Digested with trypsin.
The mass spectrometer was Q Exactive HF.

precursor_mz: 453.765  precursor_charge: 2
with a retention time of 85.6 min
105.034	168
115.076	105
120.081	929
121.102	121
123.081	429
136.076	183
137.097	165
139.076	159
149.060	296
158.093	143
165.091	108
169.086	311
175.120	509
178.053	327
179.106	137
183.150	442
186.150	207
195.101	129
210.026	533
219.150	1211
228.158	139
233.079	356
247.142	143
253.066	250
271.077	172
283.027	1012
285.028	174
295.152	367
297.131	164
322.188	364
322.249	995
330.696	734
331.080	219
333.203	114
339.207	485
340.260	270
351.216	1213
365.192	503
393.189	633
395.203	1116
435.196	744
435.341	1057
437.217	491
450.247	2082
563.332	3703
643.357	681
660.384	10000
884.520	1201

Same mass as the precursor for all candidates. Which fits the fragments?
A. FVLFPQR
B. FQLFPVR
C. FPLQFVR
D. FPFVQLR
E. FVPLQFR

It is E, FVPLQFR. Per candidate, the matched b and y ions number 4 for A, 1 for B, 1 for C, 1 for D and 7 for E.

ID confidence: high, 99%
Peaks accounted for: 175.120 (y1 +R); 322.188 (y2 +F); 450.247 (y3 +Q); 563.332 (y4 +L); 660.384 (y5 +P); 330.696 (y5^2); 247.142 (b2 +FV); 158.093 (y1-NH3); 643.357 (y5-NH3); 219.150 (a2); 339.207 (int PLQ); 120.081 (imm. F)